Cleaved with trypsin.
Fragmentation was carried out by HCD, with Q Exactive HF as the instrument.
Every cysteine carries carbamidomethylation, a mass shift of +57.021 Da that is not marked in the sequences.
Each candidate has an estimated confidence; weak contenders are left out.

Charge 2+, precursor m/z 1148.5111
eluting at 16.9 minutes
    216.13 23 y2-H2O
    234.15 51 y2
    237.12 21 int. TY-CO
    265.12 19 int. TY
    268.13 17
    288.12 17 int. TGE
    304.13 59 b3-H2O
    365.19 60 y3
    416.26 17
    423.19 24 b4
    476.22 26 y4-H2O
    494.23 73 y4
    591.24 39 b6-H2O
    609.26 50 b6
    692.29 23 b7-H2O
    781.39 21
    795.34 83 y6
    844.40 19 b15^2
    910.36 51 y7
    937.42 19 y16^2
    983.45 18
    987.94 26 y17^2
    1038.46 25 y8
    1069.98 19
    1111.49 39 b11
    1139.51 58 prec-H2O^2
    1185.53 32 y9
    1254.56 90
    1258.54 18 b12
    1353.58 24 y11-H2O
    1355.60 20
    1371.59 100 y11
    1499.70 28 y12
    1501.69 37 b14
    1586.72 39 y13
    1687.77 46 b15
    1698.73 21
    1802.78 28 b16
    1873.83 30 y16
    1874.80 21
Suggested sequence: GTYTGETSKGEFKDWDEMSK - 99%
Modified residues: none | Calculated monoisotopic mass: 2295.0001 Da | Matched intensity: 83% | Order not fixed by the main ion series: G1-Y3, G5-E6, G10-E11, S19-K20